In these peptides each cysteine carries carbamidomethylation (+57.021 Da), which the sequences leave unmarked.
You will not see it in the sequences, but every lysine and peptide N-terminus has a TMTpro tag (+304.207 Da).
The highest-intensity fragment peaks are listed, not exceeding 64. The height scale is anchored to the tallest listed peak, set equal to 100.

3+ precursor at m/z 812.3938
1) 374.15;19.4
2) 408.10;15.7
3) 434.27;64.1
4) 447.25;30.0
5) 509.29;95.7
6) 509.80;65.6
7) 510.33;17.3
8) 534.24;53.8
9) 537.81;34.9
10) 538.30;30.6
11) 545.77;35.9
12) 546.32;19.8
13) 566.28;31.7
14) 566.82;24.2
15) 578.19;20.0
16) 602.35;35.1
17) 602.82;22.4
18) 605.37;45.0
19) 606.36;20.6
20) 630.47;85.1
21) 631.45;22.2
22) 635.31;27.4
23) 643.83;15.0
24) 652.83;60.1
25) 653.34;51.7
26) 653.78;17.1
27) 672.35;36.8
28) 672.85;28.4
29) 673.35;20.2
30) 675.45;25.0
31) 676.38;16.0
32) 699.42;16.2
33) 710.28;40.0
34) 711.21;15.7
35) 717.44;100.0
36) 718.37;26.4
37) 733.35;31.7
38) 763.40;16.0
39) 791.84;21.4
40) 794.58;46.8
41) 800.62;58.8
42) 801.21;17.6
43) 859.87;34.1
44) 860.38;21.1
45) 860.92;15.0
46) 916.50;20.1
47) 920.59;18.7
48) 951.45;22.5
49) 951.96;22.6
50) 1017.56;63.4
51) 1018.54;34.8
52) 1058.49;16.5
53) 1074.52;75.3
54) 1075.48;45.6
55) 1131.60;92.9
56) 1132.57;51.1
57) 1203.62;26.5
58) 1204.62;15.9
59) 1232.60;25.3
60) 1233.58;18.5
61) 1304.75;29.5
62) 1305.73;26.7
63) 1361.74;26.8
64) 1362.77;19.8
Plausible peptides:
  EPVSPM(ox)ELTGPEDGAASSGAGR	99%
Theoretical neutral mass: 2434.1607 Da
Matched intensity: 47%
Bonds covered: 12 of 21
Protein's organism: Homo sapiens
Residues whose order the peaks leave open: P2-V3, P5-L8, P11-E12, S18-R22
Annotated peaks: {"434.27": "b(1)+", "447.25": "y(5)+", "534.24": "y(6)+", "537.81": "y(12)++", "566.28": "y(13)++", "602.35": "a(3)+", "605.37": "y(7)+", "606.36": "y(7)+ M+1", "630.47": "b(3)+", "631.45": "b(3)+ M+1", "676.38": "y(8)+", "699.42": "b(4)-H2O+", "717.44": "b(4)+", "718.37": "b(4)+ M+1", "733.35": "y(9)+", "794.58": "b(12)++", "859.87": "y(18)++", "951.45": "b(16)++", "1074.52": "y(12)+", "1075.48": "y(12)+ M+1", "1203.62": "b(8)+", "1204.62": "b(8)+ M+1", "1232.60": "y(14)+", "1233.58": "y(14)+ M+1", "1304.75": "b(9)+", "1305.73": "b(9)+ M+1", "1361.74": "b(10)+", "1362.77": "b(10)+ M+1"}

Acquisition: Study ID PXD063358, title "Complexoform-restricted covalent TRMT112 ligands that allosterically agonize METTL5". Species sampled: Homo sapiens. Recorded for this sample: strain: Ramos; material: cells; extract: streptavidin enrichment of probe-labelled proteins (protein-directed ABPP); method: TMT multiplex, MS3, Orbitrap; multiplexed conditions: DMSO or competitors FWG-1A, FWG-1B, FWG-2A, FWG-2B (50 µM, 3 h) followed by alkyne probes FWG-3A, FWG-3B, FWG-4A, FWG-4B (10 µM, 1 h); fraction: 03. Proteins were cut into peptides with trypsin. The data were collected using CID fragmentation. Fragments were measured at unit resolution, so match them within 0.5 m/z.